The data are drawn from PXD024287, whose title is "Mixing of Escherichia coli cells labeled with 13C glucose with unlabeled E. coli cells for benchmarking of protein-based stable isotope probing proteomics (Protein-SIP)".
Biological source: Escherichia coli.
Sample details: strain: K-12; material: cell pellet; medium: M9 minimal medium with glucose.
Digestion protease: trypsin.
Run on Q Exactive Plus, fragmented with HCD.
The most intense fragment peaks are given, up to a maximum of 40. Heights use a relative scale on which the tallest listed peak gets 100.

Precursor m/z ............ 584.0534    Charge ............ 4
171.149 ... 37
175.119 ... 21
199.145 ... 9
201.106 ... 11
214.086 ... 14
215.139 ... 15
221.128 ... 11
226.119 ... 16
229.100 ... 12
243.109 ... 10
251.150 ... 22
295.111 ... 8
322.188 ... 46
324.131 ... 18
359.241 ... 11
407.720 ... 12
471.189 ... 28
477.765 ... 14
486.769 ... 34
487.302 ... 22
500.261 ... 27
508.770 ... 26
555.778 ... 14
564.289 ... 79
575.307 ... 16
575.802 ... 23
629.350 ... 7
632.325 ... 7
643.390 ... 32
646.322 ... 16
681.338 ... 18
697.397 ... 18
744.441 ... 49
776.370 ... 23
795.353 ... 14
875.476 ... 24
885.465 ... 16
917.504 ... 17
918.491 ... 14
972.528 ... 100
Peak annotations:
175.119,y1 +R
359.241,y3 +AL
487.302,y4 +Q
643.390,y6 +GV
744.441,y7 +T
875.476,y8 +M
972.528,y9 +P
486.769,y9^2
322.188,b3 +LAH
629.350,b6 +HVA
407.720,b8^2 +QG
885.465,b9 +A
500.261,b10^2 +N
564.289,b11^2 +Q
681.338,b13^2 +YA
477.765,y9-H2O^2
555.778,b11-NH3^2
201.106,internal PM-CO
229.100,internal PM
243.109,internal NQ
Match: LAHHVAQGANQYAPMTGVQALR
Match confidence: 99%
Alternative assignments: none found
Elemental formula: C101H161N33O29S
Mass error: -0.6 ppm
Bonds covered: 13 of 21
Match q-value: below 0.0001
Source protein: Methionine aminotransferase (ybdL, P77806)
Protein positions: 52-73
Protein's organism: Escherichia coli
Precursor neutral mass: 2332.184 Da